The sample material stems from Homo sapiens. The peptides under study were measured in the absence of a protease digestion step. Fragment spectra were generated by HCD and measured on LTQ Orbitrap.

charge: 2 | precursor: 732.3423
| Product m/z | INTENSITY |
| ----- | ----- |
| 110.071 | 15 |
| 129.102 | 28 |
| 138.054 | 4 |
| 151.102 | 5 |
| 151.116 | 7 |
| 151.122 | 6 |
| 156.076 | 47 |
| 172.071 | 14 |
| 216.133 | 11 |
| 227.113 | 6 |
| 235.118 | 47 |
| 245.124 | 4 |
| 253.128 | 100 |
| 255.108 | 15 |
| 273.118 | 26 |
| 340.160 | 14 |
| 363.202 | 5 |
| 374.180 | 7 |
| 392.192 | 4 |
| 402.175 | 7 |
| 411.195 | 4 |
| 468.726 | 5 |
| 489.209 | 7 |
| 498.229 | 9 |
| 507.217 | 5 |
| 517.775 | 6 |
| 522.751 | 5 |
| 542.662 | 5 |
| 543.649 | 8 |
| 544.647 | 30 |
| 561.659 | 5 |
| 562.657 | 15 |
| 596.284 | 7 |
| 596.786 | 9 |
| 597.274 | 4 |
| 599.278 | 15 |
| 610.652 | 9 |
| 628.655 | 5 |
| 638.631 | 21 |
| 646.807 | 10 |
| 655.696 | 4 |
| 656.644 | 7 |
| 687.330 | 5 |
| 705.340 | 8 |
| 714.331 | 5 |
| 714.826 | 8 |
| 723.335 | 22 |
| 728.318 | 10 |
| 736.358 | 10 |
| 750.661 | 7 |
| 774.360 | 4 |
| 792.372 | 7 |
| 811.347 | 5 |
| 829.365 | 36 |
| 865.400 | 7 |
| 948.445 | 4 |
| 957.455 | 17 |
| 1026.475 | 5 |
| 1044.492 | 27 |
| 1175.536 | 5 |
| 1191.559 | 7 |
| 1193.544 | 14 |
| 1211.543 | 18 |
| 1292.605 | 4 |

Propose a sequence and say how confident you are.
GNTFSKTETSASPH
Match confidence: 0.99

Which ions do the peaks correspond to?
110.071: immonium H
156.076: y1
172.071: b2
216.133: internal SK
235.118: y2-H2O
245.124: a3
253.128: y2
255.108: b3-H2O
273.118: b3
340.160: y3
363.202: internal FSK
402.175: b4-H2O
411.195: y4
489.209: b5-H2O
498.229: y5
507.217: b5
522.751: y10++
596.284: y11++
596.786: y11++ isotope
597.274: b12-H2O++
599.278: y6
646.807: y12++
723.335: precursor-H2O++
728.318: y7
736.358: b7
811.347: y8-H2O
829.365: y8
865.400: b8
948.445: b9-H2O
957.455: y9
1026.475: y10-H2O
1044.492: y10
1191.559: y11
1193.544: b12-H2O
1211.543: b12
1292.605: y12

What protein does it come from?
Tyrosine-protein kinase HCK (HCK, P08631), residues 34 to 47.

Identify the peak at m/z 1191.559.
Peak m/z 1191.559 -> y11: the last 11 residues (FSKTETSASPH), charge 1+.

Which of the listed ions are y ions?
y1, y2, y3, y4, y5, y6, y7, y8, y9, y10, y11 and y12.

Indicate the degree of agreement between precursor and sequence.
+0.8 ppm, based on a calculated m/z of 732.3417.